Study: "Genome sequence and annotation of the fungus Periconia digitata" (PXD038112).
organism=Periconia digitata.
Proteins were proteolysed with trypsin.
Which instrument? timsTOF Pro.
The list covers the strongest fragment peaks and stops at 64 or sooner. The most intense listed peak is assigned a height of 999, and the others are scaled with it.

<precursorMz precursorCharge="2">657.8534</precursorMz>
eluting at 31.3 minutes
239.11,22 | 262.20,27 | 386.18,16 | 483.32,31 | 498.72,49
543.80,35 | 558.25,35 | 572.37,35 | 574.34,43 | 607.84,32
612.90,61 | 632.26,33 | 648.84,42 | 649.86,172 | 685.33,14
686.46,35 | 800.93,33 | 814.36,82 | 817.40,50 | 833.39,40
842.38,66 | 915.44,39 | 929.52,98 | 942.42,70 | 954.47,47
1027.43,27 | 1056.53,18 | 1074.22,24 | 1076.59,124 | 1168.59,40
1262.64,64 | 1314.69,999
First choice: THFEDLAQILK
Confidence: 0.99
Mods: none
Elemental formula: C60H95N15O18
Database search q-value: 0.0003
Protein's organism: Periconia digitata
Precursor neutral mass: 1313.692 Da
Stretches of unproven order: T1-H2, E4-L6
Ions assigned: 239.11 b_2 | 386.18 b_3 | 483.32 y_4-H2O | 572.37 y_5 | 648.84 precursor-H2O++ | 814.36 b_7 | 929.52 y_8 | 942.42 b_8 | 1076.59 y_9 | 1168.59 b_10 | 1314.69 precursor